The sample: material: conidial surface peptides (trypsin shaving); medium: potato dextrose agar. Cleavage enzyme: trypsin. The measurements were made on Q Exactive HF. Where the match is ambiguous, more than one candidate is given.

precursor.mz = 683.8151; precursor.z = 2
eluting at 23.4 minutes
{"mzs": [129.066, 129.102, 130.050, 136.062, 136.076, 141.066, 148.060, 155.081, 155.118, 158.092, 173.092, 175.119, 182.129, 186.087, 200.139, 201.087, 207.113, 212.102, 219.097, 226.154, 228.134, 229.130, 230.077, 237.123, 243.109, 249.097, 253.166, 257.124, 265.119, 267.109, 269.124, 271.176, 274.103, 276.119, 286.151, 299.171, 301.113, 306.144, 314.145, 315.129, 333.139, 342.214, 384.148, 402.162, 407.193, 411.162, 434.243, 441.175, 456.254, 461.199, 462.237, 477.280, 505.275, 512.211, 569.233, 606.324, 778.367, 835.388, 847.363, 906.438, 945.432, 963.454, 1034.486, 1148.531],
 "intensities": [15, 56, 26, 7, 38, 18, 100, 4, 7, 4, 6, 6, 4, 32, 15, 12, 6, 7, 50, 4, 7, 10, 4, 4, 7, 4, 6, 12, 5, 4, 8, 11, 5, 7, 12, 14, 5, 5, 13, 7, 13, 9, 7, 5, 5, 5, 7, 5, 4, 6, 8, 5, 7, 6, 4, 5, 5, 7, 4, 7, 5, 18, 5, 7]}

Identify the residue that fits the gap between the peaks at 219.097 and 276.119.
The observed gap, 57.022, agrees with the residue mass of glycine (G), 57.021.

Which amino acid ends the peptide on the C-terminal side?
E, that is, glutamate.

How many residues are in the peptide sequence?
The peptide has 16 residues.

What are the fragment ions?
  148.060 y(1) +E
  219.097 y(2) +A
  276.119 y(3) +G
  333.139 y(4) +G
  461.199 y(6) +GA
  200.139 b(2) +AK
  271.176 b(3) +A
  342.214 b(4) +A
  505.275 b(5) +Y
  606.324 b(6) +T
  778.367 b(8) +GD
  835.388 b(9) +G
  906.438 b(10) +A
  963.454 b(11) +G
  1034.486 b(12) +A
  1148.531 b(14) +GG
  130.050 y(1)-H2O
  201.087 y(2)-H2O
  315.129 y(4)-H2O
  182.129 b(2)-H2O
  253.166 b(3)-H2O
  945.432 b(11)-H2O
  477.280 a(5)
  129.066 int. GA
  186.087 int. GAG
  230.077 int. GDG
  237.123 int. YT-CO
  243.109 int. GAGG
  257.124 int. GAGA
  265.119 int. YT
  274.103 int. TGD
  301.113 int. GDGA
  306.144 int. AAY
  407.193 int. AAYT
  136.076 imm. Y

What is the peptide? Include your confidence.
  AKAAYTGDGAGAGGAE	confident

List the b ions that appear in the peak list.
b2, b3, b4, b5, b6, b8, b9, b10, b11, b12 and b14.

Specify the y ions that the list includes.
y1, y2, y3, y4 and y6.

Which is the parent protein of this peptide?
Uncharacterized protein (CNMCM8927_004365, A0AAN5YST0, Aspergillus lentulus), residues 84 to 99; number of other genes with the same peptide: 1.

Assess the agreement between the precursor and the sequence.
The calculated m/z equals 683.8153; accordingly, the error equals -0.3 ppm.